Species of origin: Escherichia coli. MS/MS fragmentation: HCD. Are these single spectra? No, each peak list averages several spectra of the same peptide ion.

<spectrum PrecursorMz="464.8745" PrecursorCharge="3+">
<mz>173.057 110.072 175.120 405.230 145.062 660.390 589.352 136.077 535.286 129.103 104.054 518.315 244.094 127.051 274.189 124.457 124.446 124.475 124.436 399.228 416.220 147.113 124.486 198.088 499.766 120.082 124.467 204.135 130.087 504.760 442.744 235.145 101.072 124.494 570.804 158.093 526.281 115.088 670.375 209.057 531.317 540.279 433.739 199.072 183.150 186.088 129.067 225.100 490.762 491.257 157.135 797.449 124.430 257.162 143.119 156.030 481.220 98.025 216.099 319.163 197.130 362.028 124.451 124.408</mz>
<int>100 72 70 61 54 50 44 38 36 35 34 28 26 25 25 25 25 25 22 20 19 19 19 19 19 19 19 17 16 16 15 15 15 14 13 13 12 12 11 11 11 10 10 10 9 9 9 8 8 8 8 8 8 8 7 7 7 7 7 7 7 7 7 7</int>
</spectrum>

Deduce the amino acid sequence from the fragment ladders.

The 3+ precursor ion, m/z 464.8745, has neutral mass 1391.602 Da.

The y ladder begins at 19.018 (water plus a proton) and is read from the C-terminus:
y1 175.120: +156.102 = R
y2 274.189: +99.069 = V
y3 405.230: +131.041 = M
y4 518.315: +113.085 = L/I
y5 589.352: +71.037 = A
y6 660.390: +71.038 = A
y7 797.449: +137.059 = H
MH+ - last y ion: 595.16 = an unassigned stretch

b series, N-terminal end first, starting from the mass of a proton (1.007):
b2 173.057: +172.050 = a gap, perhaps D + G
b3 244.094: +71.037 = A

Across the two ladders, b 244.094 to the complement of y 797.449: 352.07 = an unassigned stretch

These steps get as far as (172.050 Da)A(352.07 Da)HAALMVR, leaving the gaps open. Any L could be I.

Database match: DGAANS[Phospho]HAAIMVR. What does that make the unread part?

172.050: DG, 172.048 by calculation
352.07: ANS[Phospho], 352.078 by calculation
The peptide's calculated mass is 1391.602 Da.

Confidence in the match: 99%
Interpreted peaks:
b2: 173.057
H immonium: 110.072
y1: 175.120
y3: 405.230
a2: 145.062
y6: 660.390
y5: 589.352
M immonium: 104.054
y4: 518.315
b3: 244.094
y2: 274.189
y7++: 399.228
internal GA-CO: 101.072
y1-NH3: 158.093
y10-H3PO4++: 526.281
y8-H3PO4++: 433.739
internal AN: 186.088
internal GA: 129.067
y9-H3PO4++: 490.762
y9-H3PO4++ M+1: 491.257
y7: 797.449
y2-NH3: 257.162
a3: 216.099